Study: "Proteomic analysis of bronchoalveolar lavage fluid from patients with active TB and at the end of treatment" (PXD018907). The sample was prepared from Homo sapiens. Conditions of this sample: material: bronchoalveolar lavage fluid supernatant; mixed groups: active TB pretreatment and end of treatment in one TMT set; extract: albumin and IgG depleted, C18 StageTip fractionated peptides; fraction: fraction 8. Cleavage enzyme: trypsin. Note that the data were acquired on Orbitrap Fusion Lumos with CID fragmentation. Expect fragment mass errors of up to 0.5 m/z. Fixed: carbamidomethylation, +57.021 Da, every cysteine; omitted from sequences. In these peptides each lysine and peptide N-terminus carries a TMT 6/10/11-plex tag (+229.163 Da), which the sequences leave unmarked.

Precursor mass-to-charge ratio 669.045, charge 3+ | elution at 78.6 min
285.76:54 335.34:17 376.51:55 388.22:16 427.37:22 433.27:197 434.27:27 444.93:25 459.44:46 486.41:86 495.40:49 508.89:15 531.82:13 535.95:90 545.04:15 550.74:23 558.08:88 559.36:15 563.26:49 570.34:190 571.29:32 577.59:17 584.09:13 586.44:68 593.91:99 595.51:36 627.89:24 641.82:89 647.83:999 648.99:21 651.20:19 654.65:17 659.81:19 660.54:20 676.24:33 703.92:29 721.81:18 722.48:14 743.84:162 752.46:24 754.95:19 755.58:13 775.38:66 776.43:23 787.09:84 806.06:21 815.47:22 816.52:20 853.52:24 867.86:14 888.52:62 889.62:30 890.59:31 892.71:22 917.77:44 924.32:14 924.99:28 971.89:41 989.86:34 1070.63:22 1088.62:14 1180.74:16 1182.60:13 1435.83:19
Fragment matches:
- 433.27: y2+ +GK
- 570.34: y3+ +H
- 285.76: y3++
- 459.44: y6++ +TM(ox)V
- 563.26: b3+ +SMD
- 676.24: b4+ +I
- 775.38: b5+ +V
- 888.52: b6+ +L
- 495.40: b7++ +T
- 1088.62: b8+ +V
- 595.51: b9++ +T
- 1435.83: b11+ +M(ox)V
- 787.09: b12++ +H
- 815.47: b13++ +G
- 486.41: b7-H2O++
- 1070.63: b8-H2O+
- 535.95: b8-H2O++
- 586.44: b9-H2O++
- 558.08: y13-NH3+++ or y13-H2O+++
- 434.27: y2+ iso1
- 571.29: y3+ iso1
- 776.43: b5+ iso1
- 889.62: b6+ iso1
Possible sequences:
1) SMDIVLTVTM(ox)VHGK	firm
Elemental formula: C82[13C]8H155N19[15N]2O25S2 | Monoisotopic mass: 2004.1154 Da | Share of listed intensity explained: 39% | Bonds covered: 10 of 13 | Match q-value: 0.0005 | Protein's organism: Homo sapiens | Precursor neutral mass: 2004.113 Da | Residues whose order the peaks leave open: S1-D3, M10-V11